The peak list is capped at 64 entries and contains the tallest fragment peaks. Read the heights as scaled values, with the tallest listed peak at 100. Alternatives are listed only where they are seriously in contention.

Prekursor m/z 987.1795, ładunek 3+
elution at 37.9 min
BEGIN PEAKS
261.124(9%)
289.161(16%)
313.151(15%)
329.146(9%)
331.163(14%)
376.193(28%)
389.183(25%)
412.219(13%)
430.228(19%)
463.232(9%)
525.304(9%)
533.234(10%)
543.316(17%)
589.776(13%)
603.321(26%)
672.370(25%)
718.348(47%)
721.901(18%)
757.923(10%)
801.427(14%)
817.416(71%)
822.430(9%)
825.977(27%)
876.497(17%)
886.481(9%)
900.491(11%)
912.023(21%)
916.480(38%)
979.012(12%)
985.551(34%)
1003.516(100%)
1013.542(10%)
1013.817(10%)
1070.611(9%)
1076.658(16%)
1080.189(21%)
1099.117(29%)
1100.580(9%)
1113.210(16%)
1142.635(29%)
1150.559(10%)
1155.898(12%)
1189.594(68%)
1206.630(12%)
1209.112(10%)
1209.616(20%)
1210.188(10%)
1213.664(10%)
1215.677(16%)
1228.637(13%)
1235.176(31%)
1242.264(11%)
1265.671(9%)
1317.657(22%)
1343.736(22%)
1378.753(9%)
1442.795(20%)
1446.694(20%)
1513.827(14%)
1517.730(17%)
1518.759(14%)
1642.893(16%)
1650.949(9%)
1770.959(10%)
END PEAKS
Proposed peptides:
  SGSVVLPLHDPLQVAEQWSVVDNLSGGR (prob. 0.99)
Modified residues: none; Elemental formula: C130H207N37O42; Calculated mass: 2958.5199 Da; Share of listed intensity explained: 60%; Backbone bonds with an ion: 16 of 27; Source protein: Non-ribosomal peptide synthetase/polyketide synthase (MXAN_3779, Q1D5W2); Taxon: Myxococcus xanthus; Neutral mass: 2958.517 Da
Ion assignments:
BEGIN PEAKS
261.124(9%) none
289.161(16%) y3
313.151(15%) b4-H2O
329.146(9%) AEQ internal
331.163(14%) b4
376.193(28%) y4
389.183(25%) none
412.219(13%) b5-H2O
430.228(19%) b5
463.232(9%) PLHD internal
525.304(9%) b6-H2O
533.234(10%) none
543.316(17%) b6
589.776(13%) none
603.321(26%) y6
672.370(25%) b13++
718.348(47%) y7
721.901(18%) b14++
757.923(10%) none
801.427(14%) none
817.416(71%) y8
822.430(9%) none
825.977(27%) none
876.497(17%) none
886.481(9%) none
900.491(11%) none
912.023(21%) none
916.480(38%) y9
979.012(12%) b18++
985.551(34%) none
1003.516(100%) y10
1013.542(10%) none
1013.817(10%) none
1070.611(9%) none
1076.658(16%) none
1080.189(21%) none
1099.117(29%) none
1100.580(9%) none
1113.210(16%) none
1142.635(29%) none
1150.559(10%) none
1155.898(12%) none
1189.594(68%) y11
1206.630(12%) none
1209.112(10%) y22++
1209.616(20%) y22++ isotope
1210.188(10%) none
1213.664(10%) none
1215.677(16%) b12
1228.637(13%) none
1235.176(31%) none
1242.264(11%) none
1265.671(9%) y23++
1317.657(22%) y12
1343.736(22%) b13
1378.753(9%) none
1442.795(20%) b14
1446.694(20%) y13
1513.827(14%) b15
1517.730(17%) y14
1518.759(14%) none
1642.893(16%) b16
1650.949(9%) none
1770.959(10%) b17
END PEAKS

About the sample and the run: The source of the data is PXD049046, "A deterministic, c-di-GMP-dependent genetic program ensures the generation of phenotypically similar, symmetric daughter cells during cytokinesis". Source species: Myxococcus xanthus. Conditions of this sample: material: cells; treatment: biotin 100 µM and cephalexin 35 µg/ml; time: 4 h; medium: 1% CTT liquid medium; extract: streptavidin enrichment of biotinylated proteins, on-bead tryptic digest. Proteins were subjected to digestion with trypsin. Instrument = Orbitrap Exploris 480; fragmentation = HCD.